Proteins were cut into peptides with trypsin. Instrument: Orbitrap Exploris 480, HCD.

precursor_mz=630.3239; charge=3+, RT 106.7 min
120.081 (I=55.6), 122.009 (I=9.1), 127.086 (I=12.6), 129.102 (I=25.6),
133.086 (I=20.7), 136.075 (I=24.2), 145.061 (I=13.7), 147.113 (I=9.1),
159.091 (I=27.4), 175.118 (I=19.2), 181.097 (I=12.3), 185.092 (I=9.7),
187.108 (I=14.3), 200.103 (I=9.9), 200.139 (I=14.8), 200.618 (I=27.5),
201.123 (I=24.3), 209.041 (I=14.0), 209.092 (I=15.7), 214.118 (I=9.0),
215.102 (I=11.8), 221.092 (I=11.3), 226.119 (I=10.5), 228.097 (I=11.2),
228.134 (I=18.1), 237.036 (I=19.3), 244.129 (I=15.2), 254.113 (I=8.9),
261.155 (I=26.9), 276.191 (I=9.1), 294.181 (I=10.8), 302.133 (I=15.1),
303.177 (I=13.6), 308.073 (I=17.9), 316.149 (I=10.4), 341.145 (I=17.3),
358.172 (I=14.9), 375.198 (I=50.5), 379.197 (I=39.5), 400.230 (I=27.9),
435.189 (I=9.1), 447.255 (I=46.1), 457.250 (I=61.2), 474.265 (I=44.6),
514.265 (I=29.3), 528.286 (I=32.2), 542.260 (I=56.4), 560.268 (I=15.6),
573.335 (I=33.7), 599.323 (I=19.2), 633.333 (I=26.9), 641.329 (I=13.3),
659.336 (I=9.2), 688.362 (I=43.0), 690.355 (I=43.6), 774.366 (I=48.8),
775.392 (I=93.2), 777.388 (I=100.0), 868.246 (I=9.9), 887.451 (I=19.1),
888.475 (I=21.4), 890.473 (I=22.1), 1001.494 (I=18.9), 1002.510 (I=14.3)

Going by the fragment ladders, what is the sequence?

The precursor at m/z 630.3239 with charge 3+ has a neutral mass of 1887.950 Da.

From the C-terminus, the y series, with water plus one proton (19.018) as its origin:
y1 147.113: +128.095 = K
y2 261.155: +114.042 = N
y3 375.198: +114.043 = N
y4 474.265: +99.067 = V
y5 573.335: +99.070 = V
y6 688.362: +115.027 = D
y7 775.392: +87.030 = S
y8 888.475: +113.083 = L/I
From the last y ion to the whole peptide (MH+): 1000.48 = a stretch that the mass alone does not identify

b series, N-terminal end first, starting from the mass of a proton (1.007):
b 560.268: +559.261 = a stretch that the mass alone does not identify
b 659.336: +99.068 = V
b 774.366: +115.030 = D
b 887.451: +113.085 = L/I
b 1001.494: +114.043 = N

From these steps alone: [559.261 Da]VDLNLSDVVNNK. L is written for L/I.

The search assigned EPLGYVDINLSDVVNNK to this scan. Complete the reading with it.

The gap of 559.261 is EPLGY, calculated 559.264.
The peptide's calculated mass is 1887.958 Da.

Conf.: 0.99
Ions assigned: 129.102 y1-H2O, 136.075 Imm-Y, 147.113 y1, 187.108 int VD-CO, 200.139 int IN-CO, 201.123 int LS, 209.092 b2-H2O, 214.118 int VN, 215.102 int VD, 221.092 int GY, 228.134 int IN, 244.129 y2-NH3, 261.155 y2, 302.133 int SDV, 316.149 int LSD, 358.172 y3-NH3, 375.198 y3, 379.197 b4-H2O, 435.189 int GYVD, 474.265 y4, 542.260 b5-H2O, 560.268 b5, 573.335 y5, 641.329 b6-H2O, 659.336 b6, 688.362 y6, 774.366 b7, 775.392 y7, 887.451 b8, 888.475 y8, 1001.494 b9